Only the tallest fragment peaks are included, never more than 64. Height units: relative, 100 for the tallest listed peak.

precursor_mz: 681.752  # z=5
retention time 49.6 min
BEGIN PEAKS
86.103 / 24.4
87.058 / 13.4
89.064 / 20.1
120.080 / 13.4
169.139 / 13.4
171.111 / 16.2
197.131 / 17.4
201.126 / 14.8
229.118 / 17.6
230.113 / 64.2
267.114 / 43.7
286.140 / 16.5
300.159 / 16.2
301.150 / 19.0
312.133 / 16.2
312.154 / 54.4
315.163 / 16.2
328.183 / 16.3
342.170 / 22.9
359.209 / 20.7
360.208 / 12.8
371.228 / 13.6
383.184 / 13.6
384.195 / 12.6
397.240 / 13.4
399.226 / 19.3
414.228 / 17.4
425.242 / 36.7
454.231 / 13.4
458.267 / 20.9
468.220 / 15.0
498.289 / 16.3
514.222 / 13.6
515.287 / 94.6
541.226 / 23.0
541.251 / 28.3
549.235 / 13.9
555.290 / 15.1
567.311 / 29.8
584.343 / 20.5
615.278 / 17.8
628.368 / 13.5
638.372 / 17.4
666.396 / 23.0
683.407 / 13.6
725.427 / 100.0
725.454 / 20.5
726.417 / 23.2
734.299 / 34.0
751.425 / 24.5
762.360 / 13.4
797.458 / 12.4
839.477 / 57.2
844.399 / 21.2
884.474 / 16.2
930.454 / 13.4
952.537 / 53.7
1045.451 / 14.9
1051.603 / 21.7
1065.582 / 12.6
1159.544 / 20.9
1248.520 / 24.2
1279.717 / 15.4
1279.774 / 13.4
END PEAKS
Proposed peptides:
  GIVSNIVPVADMPYTADGEPVDIVLNPLGVPSR [highly likely]
Calculated mass: 3403.7697 Da | Explained intensity: 43% | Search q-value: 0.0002 | Precursor neutral mass: 3403.724 Da
Interpreted peaks:
BEGIN PEAKS
86.103 / 24.4 <?>
87.058 / 13.4 <?>
89.064 / 20.1 <?>
120.080 / 13.4 <?>
169.139 / 13.4 <?>
171.111 / 16.2 <b2>
197.131 / 17.4 <?>
201.126 / 14.8 <?>
229.118 / 17.6 <?>
230.113 / 64.2 <?>
267.114 / 43.7 <?>
286.140 / 16.5 <?>
300.159 / 16.2 <?>
301.150 / 19.0 <int. VSN>
312.133 / 16.2 <?>
312.154 / 54.4 <int. PVD>
315.163 / 16.2 <int. SNI>
328.183 / 16.3 <int. VDI>
342.170 / 22.9 <y3-NH3>
359.209 / 20.7 <y3>
360.208 / 12.8 <?>
371.228 / 13.6 <?>
383.184 / 13.6 <?>
384.195 / 12.6 <?>
397.240 / 13.4 <?>
399.226 / 19.3 <?>
414.228 / 17.4 <int. IVSN>
425.242 / 36.7 <?>
454.231 / 13.4 <b5-NH3>
458.267 / 20.9 <y4>
468.220 / 15.0 <?>
498.289 / 16.3 <?>
514.222 / 13.6 <?>
515.287 / 94.6 <y5>
541.226 / 23.0 <?>
541.251 / 28.3 <?>
549.235 / 13.9 <?>
555.290 / 15.1 <?>
567.311 / 29.8 <b6-NH3>
584.343 / 20.5 <b6>
615.278 / 17.8 <?>
628.368 / 13.5 <y6>
638.372 / 17.4 <?>
666.396 / 23.0 <?>
683.407 / 13.6 <b7>
725.427 / 100.0 <y7>
725.454 / 20.5 <?>
726.417 / 23.2 <?>
734.299 / 34.0 <?>
751.425 / 24.5 <?>
762.360 / 13.4 <?>
797.458 / 12.4 <?>
839.477 / 57.2 <y8>
844.399 / 21.2 <?>
884.474 / 16.2 <?>
930.454 / 13.4 <?>
952.537 / 53.7 <y9>
1045.451 / 14.9 <?>
1051.603 / 21.7 <y10>
1065.582 / 12.6 <b11>
1159.544 / 20.9 <?>
1248.520 / 24.2 <?>
1279.717 / 15.4 <y12>
1279.774 / 13.4 <?>
END PEAKS

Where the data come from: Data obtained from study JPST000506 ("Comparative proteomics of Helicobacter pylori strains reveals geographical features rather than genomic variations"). Sample details: organism: Helicobacter pylori. The digest was prepared with trypsin.